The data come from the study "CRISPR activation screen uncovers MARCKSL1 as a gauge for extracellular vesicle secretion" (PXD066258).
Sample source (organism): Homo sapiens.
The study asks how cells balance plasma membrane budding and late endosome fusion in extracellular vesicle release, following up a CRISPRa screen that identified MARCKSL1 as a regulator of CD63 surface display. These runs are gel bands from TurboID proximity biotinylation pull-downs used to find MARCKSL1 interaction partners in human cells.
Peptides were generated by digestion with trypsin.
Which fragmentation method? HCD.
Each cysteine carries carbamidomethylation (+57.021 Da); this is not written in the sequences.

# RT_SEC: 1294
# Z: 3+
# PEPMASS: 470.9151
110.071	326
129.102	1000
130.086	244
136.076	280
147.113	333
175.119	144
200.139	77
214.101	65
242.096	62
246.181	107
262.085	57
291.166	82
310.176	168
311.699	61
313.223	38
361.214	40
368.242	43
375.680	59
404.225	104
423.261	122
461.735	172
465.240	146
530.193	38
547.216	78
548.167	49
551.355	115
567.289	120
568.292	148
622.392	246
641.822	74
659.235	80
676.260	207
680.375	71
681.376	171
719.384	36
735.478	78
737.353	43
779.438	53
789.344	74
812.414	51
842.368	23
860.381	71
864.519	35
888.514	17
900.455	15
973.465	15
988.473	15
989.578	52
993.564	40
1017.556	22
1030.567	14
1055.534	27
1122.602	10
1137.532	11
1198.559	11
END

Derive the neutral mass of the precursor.
Mass (neutral) 1409.723 Da, computed as (m/z − 1.00728) × 3.

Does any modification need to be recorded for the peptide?
Modifications to report: none.

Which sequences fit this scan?
KCEEEIAKLYK
Confidence: 99%

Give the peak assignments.
129.102 y1-H2O; 130.086 y1-NH3; 136.076 immonium Y; 147.113 y1; 200.139 int. AK; 310.176 y2; 311.699 y5++; 313.223 int. IAK; 368.242 y6++; 423.261 y3; 465.240 parent-NH3+++; 530.193 b4-NH3; 547.216 b4; 548.167 int. CEEE; 551.355 y4; 622.392 y5; 641.822 y10++; 659.235 b5-NH3; 676.260 b5; 735.478 y6; 789.344 b6; 842.368 b7-H2O; 860.381 b7; 864.519 y7; 988.473 b8; 993.564 y8; 1122.602 y9

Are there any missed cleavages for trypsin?
Missed sites: 2, after K1 and K8.